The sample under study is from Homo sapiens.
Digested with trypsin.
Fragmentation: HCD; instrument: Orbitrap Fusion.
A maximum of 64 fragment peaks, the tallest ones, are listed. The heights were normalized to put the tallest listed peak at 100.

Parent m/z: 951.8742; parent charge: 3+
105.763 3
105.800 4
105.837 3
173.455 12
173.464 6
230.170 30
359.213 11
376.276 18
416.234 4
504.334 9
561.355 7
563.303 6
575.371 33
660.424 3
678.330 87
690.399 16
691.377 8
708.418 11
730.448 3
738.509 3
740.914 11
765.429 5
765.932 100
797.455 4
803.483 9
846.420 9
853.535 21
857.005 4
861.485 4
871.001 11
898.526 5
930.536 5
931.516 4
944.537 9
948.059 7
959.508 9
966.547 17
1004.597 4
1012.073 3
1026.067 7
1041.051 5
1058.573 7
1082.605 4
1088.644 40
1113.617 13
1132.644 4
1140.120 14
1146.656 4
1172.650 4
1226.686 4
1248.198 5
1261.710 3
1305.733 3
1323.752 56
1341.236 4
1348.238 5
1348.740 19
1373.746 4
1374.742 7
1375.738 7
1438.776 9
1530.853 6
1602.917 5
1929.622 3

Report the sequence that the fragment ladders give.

A precursor at m/z 951.8742 with charge 3+ means a neutral mass of 2852.601 Da.

Starting from water plus a proton (19.018), the y series reads from the C-terminus:
y1 376.276: +357.258 = K(+229.16)
y2 504.334: +128.058 = Q
y3 575.371: +71.037 = A
y4 690.399: +115.028 = D
y5 803.483: +113.084 = L/I
y6 966.547: +163.064 = Y
y7 1113.617: +147.070 = F
y9 1323.752: +210.135 = a gap (could be L/I + P, in either order)
y10 1438.776: +115.024 = D
MH+ exceeds the last y ion by 1414.83, corresponding to residues not identified by this step

In the b series, reading runs from the N-terminus and begins at a proton (1.007):
b1 359.213: +358.206 = E with the terminal +229.16
b2 416.234: +57.021 = G
b3 563.303: +147.069 = F
b4 678.330: +115.027 = D
b6 846.420: +168.090 = a gap (could be A + P, in either order)
b7 959.508: +113.088 = L/I
b8 1058.573: +99.065 = V
b10 1530.853: +472.280 = a gap (could be D + K(+229.16), in either order)

The complement of y 1438.776 lies 357.27 from b 1058.573: K(+229.16)

From these steps alone: [TMT6plex]-EGFD(168.090 Da)LVK[TMT6plex]D(210.135 Da)FYLDAQK[TMT6plex]. Read L as L or I.

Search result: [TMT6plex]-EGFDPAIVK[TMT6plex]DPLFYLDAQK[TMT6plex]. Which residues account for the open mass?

PA accounts for the 168.090 gap (calc. 168.090).
PL accounts for the 210.135 gap (calc. 210.137).
The whole peptide comes to 2852.593 Da, against 2852.601 measured.

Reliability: 0.99
Matched peaks:
ion	m/z
b10 2+	765.93
b4	678.33
y9	1323.75
y15 2+	1088.64
y3	575.37
cleaved tag	230.17
internal PAIVK[TMT6plex]D	853.54
y1	376.28
y6	966.55
y4	690.40
b16 2+	1140.12
y7	1113.62
b9 2+	708.42
b12 2+	871.00
b1	359.21
b6	846.42
y10	1438.78
b7	959.51
y5	803.48
y2	504.33
b13 2+	944.54
b14 2+	1026.07
b8	1058.57
y12 2+	948.06
b10	1530.85
b3	563.30
y11 2+	898.53
y18 2+	1248.20
y13 2+	1004.60
b2	416.23
b15 2+	1082.61
internal PAIVK[TMT6plex]	738.51
y9-H2O	1305.73